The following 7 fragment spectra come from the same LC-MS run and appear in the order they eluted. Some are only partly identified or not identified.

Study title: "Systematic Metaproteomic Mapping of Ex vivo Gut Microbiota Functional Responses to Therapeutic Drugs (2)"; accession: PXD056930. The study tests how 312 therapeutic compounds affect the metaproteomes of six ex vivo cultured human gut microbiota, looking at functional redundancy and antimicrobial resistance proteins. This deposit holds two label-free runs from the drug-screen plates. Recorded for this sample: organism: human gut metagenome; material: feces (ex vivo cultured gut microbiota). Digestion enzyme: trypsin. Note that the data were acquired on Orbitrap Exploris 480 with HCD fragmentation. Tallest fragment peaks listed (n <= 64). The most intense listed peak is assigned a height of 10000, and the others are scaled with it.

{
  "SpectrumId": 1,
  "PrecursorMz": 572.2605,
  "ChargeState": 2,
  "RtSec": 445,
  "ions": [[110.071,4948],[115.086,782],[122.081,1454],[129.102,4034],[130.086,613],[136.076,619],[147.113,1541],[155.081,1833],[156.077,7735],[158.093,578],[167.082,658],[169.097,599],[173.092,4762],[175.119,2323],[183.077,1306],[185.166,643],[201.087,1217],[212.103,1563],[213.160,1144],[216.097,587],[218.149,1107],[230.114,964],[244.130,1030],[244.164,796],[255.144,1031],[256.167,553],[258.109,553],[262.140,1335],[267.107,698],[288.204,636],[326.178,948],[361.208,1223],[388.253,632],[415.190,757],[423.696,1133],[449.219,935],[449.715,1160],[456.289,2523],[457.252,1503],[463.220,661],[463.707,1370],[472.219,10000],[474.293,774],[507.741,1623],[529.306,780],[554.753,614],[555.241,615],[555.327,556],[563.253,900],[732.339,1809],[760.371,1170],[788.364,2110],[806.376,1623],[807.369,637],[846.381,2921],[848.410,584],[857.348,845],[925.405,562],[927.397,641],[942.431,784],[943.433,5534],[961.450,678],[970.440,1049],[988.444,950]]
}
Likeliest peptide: EAPNYRQEH
How sure: fair
Alternative assignments: none found
Peak annotations:
imm. H: 110.071
imm. Y: 136.076
y1: 156.077
int AP: 169.097
a2: 173.092
b2-18: 183.077
b2: 201.087
int PN: 212.103
int QE-28: 230.114
int QE: 258.109
y2-18: 267.107
y6(2+): 423.696
y7-18(2+): 463.220
y7-17(2+): 463.707
y7(2+): 472.219
y8(2+): 507.741
precursor-18(2+): 563.253
y5: 732.339
int PNYRQE: 788.364
y6: 846.381
y7: 943.433
b8-18: 970.440
b8: 988.444

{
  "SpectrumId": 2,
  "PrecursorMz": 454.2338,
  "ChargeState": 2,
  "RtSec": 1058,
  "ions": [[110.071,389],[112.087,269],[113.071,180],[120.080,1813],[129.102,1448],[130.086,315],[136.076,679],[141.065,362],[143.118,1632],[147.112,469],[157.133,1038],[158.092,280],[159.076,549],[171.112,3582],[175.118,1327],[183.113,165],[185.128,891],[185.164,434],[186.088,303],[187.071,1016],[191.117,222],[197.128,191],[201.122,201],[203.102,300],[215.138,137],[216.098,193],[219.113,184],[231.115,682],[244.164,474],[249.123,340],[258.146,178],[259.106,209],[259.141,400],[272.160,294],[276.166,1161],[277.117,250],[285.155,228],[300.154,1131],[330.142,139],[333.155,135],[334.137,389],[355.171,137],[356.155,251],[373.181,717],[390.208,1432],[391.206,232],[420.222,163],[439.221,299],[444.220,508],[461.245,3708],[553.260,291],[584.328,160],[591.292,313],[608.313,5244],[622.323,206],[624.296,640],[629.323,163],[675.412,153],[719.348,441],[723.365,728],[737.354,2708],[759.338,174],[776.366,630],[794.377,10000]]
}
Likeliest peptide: LGEFANTR
How sure: firm
Alternative assignments: none found
Calculated mass: 906.4559 Da | Bonds covered: 7 of 7 | Residues the ladder does not order: none
Peak annotations:
imm. R-17: 112.087
imm. F: 120.080
a2: 143.118
y1-17: 158.092
int GE-28: 159.076
b2: 171.112
y1: 175.118
int AN: 186.088
int GE: 187.071
int FA-28: 191.117
int NT: 216.098
int FA: 219.113
int EF-28: 249.123
int EF-18: 259.106
y2-17: 259.141
a3: 272.160
y2: 276.166
int EF: 277.117
b3: 300.154
int FAN: 333.155
int GEF: 334.137
y3-17: 373.181
y3: 390.208
y4-17: 444.220
y4: 461.245
y5-17: 591.292
y5: 608.313
y6-18: 719.348
y6: 737.354
y7-18: 776.366
y7: 794.377

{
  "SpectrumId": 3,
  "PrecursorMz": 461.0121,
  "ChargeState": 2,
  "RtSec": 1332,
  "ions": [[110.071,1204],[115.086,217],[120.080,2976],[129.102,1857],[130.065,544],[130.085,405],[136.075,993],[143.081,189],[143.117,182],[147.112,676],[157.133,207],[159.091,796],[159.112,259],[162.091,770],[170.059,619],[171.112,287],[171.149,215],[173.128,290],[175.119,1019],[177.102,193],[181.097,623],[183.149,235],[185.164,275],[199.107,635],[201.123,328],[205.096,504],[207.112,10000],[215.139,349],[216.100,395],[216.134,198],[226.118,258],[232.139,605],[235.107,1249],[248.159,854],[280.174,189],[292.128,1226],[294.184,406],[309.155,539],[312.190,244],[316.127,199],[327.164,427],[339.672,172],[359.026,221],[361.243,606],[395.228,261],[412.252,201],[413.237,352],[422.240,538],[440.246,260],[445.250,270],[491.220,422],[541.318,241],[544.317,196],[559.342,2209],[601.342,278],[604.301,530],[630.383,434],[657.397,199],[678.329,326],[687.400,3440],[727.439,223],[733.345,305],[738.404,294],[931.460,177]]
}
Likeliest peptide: no confident match

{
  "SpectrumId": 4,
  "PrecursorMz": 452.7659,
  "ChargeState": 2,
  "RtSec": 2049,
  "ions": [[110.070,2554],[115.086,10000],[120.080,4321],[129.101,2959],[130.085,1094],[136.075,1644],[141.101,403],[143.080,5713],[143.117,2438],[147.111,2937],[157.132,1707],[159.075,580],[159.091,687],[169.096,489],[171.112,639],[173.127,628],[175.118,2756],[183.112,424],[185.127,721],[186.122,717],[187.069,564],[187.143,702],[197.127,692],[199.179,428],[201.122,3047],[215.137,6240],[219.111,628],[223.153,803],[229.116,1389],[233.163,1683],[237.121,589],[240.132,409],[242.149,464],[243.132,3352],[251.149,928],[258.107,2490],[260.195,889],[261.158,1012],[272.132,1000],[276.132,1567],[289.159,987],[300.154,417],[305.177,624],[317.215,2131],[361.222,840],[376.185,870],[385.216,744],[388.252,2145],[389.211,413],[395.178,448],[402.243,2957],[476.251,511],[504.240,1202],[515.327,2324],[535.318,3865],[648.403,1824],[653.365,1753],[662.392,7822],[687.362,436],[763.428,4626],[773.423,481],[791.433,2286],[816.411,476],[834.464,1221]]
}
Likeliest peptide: LEFIINR
How sure: good
Alternative assignments: none found
Calculated mass: 903.5178 Da | Bonds covered: 6 of 6 | Residues the ladder does not order: none
Peak annotations:
imm. F: 120.080
y1: 175.118
a2: 215.137
b2: 243.132
y2-17: 272.132
y2: 289.159
y3-17: 385.216
y3: 402.243
y4: 515.327
y5: 662.392
y6-18: 773.423
y6: 791.433

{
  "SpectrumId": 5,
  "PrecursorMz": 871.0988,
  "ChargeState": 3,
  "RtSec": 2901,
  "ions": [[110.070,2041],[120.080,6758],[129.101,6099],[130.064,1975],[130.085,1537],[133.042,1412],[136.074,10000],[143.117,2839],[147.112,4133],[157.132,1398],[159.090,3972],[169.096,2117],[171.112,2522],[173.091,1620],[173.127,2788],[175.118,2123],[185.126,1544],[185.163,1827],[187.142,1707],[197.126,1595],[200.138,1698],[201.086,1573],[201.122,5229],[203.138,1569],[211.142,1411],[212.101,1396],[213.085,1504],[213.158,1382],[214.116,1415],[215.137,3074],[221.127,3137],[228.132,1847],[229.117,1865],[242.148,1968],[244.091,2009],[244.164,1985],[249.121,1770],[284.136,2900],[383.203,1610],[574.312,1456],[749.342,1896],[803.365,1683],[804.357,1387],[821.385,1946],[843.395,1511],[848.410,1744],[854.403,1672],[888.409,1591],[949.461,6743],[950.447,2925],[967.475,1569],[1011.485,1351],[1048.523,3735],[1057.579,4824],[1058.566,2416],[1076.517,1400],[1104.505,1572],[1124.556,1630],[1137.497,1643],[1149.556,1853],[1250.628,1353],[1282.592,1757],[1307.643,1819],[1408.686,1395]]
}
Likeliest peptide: TFSNNVSAPWVTGTTVTVDENLMK
How sure: good
Alternative assignments: none found
Calculated mass: 2610.2636 Da | Bonds covered: 12 of 23 | Residues the ladder does not order: T1-F2, S3-A8, P9-W10, D19-M23
Peak annotations:
imm. F: 120.080
y1-18: 129.101
y1-17: 130.085
y1: 147.112
imm. W: 159.090
a2: 221.127
b2: 249.121
int PWV: 383.203
y6: 749.342
b8-18: 803.365
b8-17: 804.357
b8: 821.385
y7: 848.410
y8: 949.461
y9: 1048.523
b10: 1104.505
y10: 1149.556
y11: 1250.628
y12: 1307.643
y13: 1408.686

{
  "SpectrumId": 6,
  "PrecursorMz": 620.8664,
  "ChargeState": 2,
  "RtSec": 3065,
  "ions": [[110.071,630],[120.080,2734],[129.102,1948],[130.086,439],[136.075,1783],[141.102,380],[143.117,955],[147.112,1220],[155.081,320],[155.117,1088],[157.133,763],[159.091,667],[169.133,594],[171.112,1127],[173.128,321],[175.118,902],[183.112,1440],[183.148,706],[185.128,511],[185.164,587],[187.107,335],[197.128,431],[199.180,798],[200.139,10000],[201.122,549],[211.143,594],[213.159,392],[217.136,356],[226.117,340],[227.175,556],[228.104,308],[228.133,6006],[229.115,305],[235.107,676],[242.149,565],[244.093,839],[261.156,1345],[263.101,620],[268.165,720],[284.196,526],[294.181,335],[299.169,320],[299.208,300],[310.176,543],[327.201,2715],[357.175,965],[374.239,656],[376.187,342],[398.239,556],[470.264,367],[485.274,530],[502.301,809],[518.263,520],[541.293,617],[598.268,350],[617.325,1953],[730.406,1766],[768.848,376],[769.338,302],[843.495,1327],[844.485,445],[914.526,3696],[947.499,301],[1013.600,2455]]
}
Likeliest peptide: NLVALIDQLNK
How sure: firm
Alternative assignments: none found
Calculated mass: 1239.7187 Da | Bonds covered: 9 of 10 | Residues the ladder does not order: N1-L2
Peak annotations:
y1-18: 129.102
y1-17: 130.086
int VA-28: 143.117
y1: 147.112
int AL-28: 157.133
int VA: 171.112
int AL: 185.128
int LV-28: 185.164
int LI-28: 199.180
a2: 200.139
int LV: 213.159
int LI: 227.175
b2: 228.133
int QL: 242.149
int DQ: 244.093
y2: 261.156
int LVA: 284.196
a3: 299.208
b3-17: 310.176
b3: 327.201
int IDQ: 357.175
y3: 374.239
b4: 398.239
y4-17: 485.274
y4: 502.301
y5: 617.325
y6: 730.406
y7: 843.495
y8: 914.526
y9: 1013.600

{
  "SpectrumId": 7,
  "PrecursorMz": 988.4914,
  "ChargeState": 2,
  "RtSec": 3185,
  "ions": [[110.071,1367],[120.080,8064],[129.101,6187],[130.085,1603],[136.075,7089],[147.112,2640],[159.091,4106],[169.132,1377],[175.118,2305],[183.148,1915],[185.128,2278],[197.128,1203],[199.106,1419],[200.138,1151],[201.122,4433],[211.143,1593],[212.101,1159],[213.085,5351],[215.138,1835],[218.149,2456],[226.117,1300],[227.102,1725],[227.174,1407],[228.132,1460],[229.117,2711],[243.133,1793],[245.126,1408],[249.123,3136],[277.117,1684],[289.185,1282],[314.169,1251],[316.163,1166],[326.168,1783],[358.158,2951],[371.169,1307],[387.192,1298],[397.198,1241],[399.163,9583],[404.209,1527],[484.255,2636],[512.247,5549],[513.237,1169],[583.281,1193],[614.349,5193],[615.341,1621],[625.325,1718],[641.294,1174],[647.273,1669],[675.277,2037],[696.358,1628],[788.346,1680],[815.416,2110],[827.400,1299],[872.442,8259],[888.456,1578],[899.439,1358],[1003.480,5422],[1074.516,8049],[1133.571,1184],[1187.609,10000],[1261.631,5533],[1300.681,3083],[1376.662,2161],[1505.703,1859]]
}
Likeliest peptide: no reliable match